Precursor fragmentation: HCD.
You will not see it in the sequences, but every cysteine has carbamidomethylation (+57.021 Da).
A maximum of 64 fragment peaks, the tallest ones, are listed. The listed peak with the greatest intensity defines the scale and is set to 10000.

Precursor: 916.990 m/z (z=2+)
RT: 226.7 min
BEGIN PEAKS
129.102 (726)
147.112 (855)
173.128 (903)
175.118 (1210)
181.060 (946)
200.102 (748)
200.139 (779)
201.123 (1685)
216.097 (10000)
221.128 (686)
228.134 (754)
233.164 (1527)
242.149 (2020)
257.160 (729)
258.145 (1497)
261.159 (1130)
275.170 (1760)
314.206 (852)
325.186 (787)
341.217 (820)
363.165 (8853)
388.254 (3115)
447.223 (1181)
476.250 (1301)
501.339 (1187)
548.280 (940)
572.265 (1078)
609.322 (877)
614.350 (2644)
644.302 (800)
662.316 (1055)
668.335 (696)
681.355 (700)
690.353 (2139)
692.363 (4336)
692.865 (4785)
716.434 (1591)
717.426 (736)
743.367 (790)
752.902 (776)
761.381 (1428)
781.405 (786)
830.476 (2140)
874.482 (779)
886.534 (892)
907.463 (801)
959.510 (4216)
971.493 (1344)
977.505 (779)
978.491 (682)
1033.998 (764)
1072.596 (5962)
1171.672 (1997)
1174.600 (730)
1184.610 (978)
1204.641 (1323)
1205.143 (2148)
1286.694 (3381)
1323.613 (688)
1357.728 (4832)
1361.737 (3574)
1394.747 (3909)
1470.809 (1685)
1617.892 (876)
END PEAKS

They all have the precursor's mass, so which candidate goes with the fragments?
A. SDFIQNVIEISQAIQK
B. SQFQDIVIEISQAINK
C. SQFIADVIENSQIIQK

Option: C; peptide: SQFIADVIENSQIIQK. A count of matched b and y ions gives 3 for A, 6 for B and 18 for C.

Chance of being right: 99%
Annotated peaks:
mz,ion
147.112,y1
275.170,y2
388.254,y3
501.339,y4
716.434,y6
830.476,y7
959.510,y8
1072.596,y9
1171.672,y10
1286.694,y11
1357.728,y12
1470.809,y13
1617.892,y14
216.097,b2
363.165,b3
476.250,b4
662.316,b6
761.381,b7
129.102,y1-18
257.160,y2-18
258.145,y2-17
644.302,b6-18
743.367,b7-18
233.164,int. FI-28
242.149,int. QI
261.159,int. FI
447.223,int. FIAD